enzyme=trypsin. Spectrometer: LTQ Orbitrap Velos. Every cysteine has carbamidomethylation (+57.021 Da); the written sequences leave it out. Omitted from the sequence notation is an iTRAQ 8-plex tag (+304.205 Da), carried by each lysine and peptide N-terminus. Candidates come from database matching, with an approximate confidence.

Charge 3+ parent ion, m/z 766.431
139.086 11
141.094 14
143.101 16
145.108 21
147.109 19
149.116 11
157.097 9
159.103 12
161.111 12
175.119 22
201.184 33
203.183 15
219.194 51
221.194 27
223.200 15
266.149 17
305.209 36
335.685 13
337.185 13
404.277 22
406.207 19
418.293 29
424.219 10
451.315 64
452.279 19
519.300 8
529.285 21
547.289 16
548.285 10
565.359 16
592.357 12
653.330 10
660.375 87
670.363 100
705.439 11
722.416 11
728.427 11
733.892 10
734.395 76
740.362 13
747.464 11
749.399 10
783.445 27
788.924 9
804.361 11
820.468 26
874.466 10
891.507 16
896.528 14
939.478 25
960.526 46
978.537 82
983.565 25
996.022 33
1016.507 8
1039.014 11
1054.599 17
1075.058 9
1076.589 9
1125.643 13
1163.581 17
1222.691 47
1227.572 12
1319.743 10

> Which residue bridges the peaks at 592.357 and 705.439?
Difference 113.082, in line with leucine or isoleucine (L/I) (residue mass 113.084).

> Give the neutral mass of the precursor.
2296.271 Da. Working: subtract the proton mass 1.00728 from the m/z, then multiply by 3.

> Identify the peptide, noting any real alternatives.
VTSIDASPPAASLLPQQAAR
Probability correct: 0.99

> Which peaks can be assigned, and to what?
y1 at 175.119 | y3^2 at 159.103 | y6 at 670.363 | y6^2 at 335.685 | y7 at 783.445 | y8 at 896.528 | y9 at 983.565 | y10 at 1054.599 | y11 at 1125.643 | y12 at 1222.691 | y13 at 1319.743 | y13^2 at 660.375 | b1 at 404.277 | b3 at 592.357 | b4 at 705.439 | b5 at 820.468 | b6 at 891.507 | b7 at 978.537 | y6-17 at 653.330 | b7-18 at 960.526 | int(PPA) at 266.149 | int(PPAA) at 337.185 | int(PPAAS) at 424.219

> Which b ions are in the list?
b1, b3, b4, b5, b6 and b7.

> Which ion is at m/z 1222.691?
The ion at m/z 1222.691 is y12, corresponding to the last 12 residues (PAASLLPQQAAR), charge 1+.

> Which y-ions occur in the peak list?
y1, y3, y6, y7, y8, y9, y10, y11, y12 and y13.